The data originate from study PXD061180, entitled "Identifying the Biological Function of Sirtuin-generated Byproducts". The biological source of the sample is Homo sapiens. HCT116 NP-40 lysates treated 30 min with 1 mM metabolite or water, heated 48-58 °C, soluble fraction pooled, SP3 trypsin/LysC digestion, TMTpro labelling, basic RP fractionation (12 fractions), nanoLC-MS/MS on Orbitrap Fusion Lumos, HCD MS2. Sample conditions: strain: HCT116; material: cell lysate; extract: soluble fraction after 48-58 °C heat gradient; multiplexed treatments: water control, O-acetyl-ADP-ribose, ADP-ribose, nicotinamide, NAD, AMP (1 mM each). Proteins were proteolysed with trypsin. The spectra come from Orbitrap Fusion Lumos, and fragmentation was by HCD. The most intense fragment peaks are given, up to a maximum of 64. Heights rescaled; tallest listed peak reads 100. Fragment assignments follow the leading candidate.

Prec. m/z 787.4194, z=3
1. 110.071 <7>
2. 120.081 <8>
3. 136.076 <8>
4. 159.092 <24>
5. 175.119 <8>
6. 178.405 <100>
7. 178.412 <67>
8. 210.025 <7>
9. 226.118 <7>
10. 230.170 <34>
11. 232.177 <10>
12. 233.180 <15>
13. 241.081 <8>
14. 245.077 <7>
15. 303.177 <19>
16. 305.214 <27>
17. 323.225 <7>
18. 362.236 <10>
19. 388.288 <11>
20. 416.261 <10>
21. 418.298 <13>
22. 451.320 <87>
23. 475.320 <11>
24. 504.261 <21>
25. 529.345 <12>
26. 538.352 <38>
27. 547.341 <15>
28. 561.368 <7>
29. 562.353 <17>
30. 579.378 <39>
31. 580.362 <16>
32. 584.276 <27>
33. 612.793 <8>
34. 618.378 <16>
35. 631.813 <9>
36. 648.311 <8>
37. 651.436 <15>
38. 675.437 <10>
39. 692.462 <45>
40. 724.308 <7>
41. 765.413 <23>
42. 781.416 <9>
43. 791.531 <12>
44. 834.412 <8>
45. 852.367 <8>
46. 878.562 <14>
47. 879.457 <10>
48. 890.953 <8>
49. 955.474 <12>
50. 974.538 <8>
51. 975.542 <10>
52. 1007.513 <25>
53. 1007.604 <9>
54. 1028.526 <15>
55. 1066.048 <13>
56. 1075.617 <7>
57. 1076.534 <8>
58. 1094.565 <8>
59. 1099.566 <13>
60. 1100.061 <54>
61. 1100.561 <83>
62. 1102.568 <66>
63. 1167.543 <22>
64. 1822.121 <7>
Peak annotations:
451.320 → y1
692.462 → y3
579.378 → y2
305.214 → cleaved tag
1007.513 → b6
159.092 → imm(W)
765.413 → b4
1167.543 → b7
562.353 → y2-NH3
618.378 → b3
547.341 → b2
878.562 → y5
418.298 → b1
791.531 → y4
879.457 → b5
675.437 → y3-NH3
1007.604 → y6
781.416 → precursor-H2O+++
648.311 → y13+++
561.368 → y2-H2O
Putative peptide: [TMTpro]-LEAM[Oxidation]NQC[Carbamidomethyl]WESVLQK[TMTpro] (good)
Mods: a TMTpro tag on the N-terminus, oxidation on M4, carbamidomethylation on C7 and a TMTpro tag on K14
Chemical formula: C90[13C]14H168N22[15N]4O31S2
Calculated mass: 2359.2161 Da
Explained intensity: 34%
Bond coverage: 13 of 13
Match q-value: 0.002
Protein match: Microtubule-actin cross-linking factor 1, isoforms 6/7 (MACF1, O94854)
Taxon: Homo sapiens
Measured neutral mass: 2359.236 Da
Stretches of unproven order: none